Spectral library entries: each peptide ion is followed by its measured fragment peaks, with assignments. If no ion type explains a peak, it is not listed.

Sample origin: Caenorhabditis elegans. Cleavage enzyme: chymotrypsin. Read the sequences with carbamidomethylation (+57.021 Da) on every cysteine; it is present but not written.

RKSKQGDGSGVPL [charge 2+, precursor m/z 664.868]
229.15  1.000 <y(2)>,
492.26  0.046 <b(10)-H2O 2+>,
599.32  0.038 <b(12) 2+>,
685.41  0.027 <b(6)>,
783.41  0.021 <b(7)-NH3>,
800.44  0.120 <b(7)>,
857.46  0.025 <b(8)>,
1001.51  0.344 <b(10)>,
1072.59  0.972 <a(11)>,
1082.57  0.053 <b(11)-H2O>,
1100.58  0.646 <b(11)>
Confidence: high

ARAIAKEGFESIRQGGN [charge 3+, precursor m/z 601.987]
173.06  0.053 <y(2)-NH3>,
177.10  0.167 <internal-GF-CO>,
200.14  0.077 <internal-AK>,
205.10  0.096 <internal-GF>,
211.12  0.185 <b(2)-NH3>,
228.15  0.108 <b(2)>,
249.12  0.058 <internal-FE-CO>,
277.12  0.064 <internal-FE>,
282.16  0.120 <b(3)-NH3>,
299.18  0.088 <b(3)>,
384.27  0.194 <a(4)>,
395.24  0.055 <b(4)-NH3>,
412.27  0.320 <b(4)>,
455.31  0.341 <a(5)>,
483.31  0.942 <b(5)>,
514.24  0.159 <y(5)-NH3>,
531.27  0.333 <y(5)>,
595.99  0.161 <precursor-H2O 3+>,
611.40  0.693 <b(6)>,
627.32  0.100 <y(6)-NH3>,
644.35  0.266 <y(6)>,
712.45  0.217 <a(7)>,
714.35  0.512 <y(7)-NH3>,
722.43  0.538 <b(7)-H2O>,
740.44  0.639 <b(7)>,
769.47  0.058 <a(8)>,
797.47  0.382 <b(8)>,
842.41  0.184 <y(8)-H2O>,
843.40  0.496 <y(8)-NH3>,
860.42  1.000 <y(8)>,
916.54  0.718 <a(9)>,
944.53  0.110 <b(9)>,
990.47  0.143 <y(9)-NH3>,
1007.49  0.268 <y(9)>,
1045.58  0.111 <a(10)>,
1047.49  0.380 <y(10)-NH3>,
1064.51  0.672 <y(10)>,
1073.58  0.119 <b(10)>,
1160.61  0.066 <b(11)>,
1175.55  0.060 <y(11)-H2O>,
1176.53  0.139 <y(11)-NH3>,
1193.56  0.167 <y(11)>,
1412.77  0.071 <b(13)-NH3>,
1429.80  0.128 <b(13)>,
1529.86  0.060 <a(14)>,
1557.86  0.062 <b(14)>,
1614.87  0.084 <b(15)>,
1643.90  0.164 <a(16)>,
1671.90  0.284 <b(16)>
Confidence: high

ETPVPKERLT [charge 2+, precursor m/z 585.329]
169.13  0.205 <internal-PV-CO>,
197.13  0.075 <internal-PV>,
199.11  0.010 <internal-TP>,
203.10  0.054 <a(2)>,
213.09  0.051 <b(2)-H2O>,
226.16  0.022 <internal-PK>,
231.10  0.027 <b(2)>,
294.18  0.011 <internal-PVP>,
310.14  0.080 <b(3)-H2O>,
328.15  0.014 <b(3)>,
389.25  0.024 <y(3)>,
518.29  0.038 <y(4)>,
624.38  0.019 <internal-PKERL>,
646.39  0.052 <y(5)>,
707.42  0.014 <internal-PVPKER>,
725.43  0.013 <y(6)-H2O>,
726.42  0.030 <y(6)-NH3>,
743.44  1.000 <y(6)>,
842.51  0.060 <y(7)>,
939.56  0.247 <y(8)>,
1040.61  0.024 <y(9)>
Confidence: high

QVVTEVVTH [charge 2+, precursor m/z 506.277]
102.06  0.082 <immonium E>,
110.07  0.309 <immonium H>,
156.08  1.000 <y(1)>,
200.14  0.787 <a(2)>,
203.10  0.070 <internal-TE-CO>,
210.12  0.365 <b(2)-H2O>,
213.09  0.080 <internal-TE-H2O>,
228.13  0.250 <b(2)>,
231.10  0.271 <internal-TE>,
239.11  0.271 <y(2)-H2O>,
257.12  0.953 <y(2)>,
309.19  0.154 <b(3)-H2O>,
310.18  0.083 <b(3)-NH3>,
312.16  0.119 <internal-VTE-H2O>,
330.17  0.262 <internal-VTE>,
356.19  0.295 <y(3)>,
411.22  0.099 <b(4)-NH3>,
429.23  0.263 <internal-VVTE>,
455.26  0.296 <y(4)>,
539.28  0.376 <b(5)-H2O>,
566.29  0.080 <y(5)-H2O>,
584.30  0.179 <y(5)>,
638.35  0.274 <b(6)-H2O>,
685.35  0.484 <y(6)>,
737.42  0.160 <b(7)-H2O>,
766.41  0.076 <y(7)-H2O>,
784.42  0.245 <y(7)>
Confidence: high